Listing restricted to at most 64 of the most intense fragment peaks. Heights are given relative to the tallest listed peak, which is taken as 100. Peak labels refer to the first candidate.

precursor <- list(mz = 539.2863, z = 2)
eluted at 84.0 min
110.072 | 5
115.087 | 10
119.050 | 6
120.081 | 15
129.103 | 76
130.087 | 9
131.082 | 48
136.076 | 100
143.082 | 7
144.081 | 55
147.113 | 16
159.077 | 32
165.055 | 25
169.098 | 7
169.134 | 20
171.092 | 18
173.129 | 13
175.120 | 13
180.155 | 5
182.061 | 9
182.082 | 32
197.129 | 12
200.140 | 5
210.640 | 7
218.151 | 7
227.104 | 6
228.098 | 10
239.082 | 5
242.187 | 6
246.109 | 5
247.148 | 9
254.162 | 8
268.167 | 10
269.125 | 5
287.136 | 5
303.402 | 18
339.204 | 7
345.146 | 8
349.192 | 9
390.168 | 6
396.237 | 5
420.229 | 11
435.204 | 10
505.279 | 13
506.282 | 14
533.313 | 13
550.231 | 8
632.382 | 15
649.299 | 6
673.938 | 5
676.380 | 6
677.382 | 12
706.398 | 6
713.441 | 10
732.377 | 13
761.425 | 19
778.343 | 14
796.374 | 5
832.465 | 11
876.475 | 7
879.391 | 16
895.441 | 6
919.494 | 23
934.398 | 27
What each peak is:
y1-H2O: 129.10
y1-NH3: 130.09
a2: 131.08
y1: 147.11
b2: 159.08
y2-H2O: 200.14
y2: 218.15
b3-H2O: 228.10
b3: 246.11
y3: 349.19
y4: 420.23
y5: 533.31
y6: 632.38
y7: 761.43
y8: 832.47
y9: 919.49
Candidate: SASAEVLAMAK
Conf.: 0.99
Error: +4.1 ppm; Intensity explained: 33%; Observed mass: 1076.558 Da; Cleavage: one end was not made by the enzyme; Stretches of unproven order: S1-A2

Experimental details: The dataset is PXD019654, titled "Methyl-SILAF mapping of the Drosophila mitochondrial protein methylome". In terms of species, the sample is from Drosophila melanogaster. Enzyme: trypsin. The spectra were recorded with HCD fragmentation.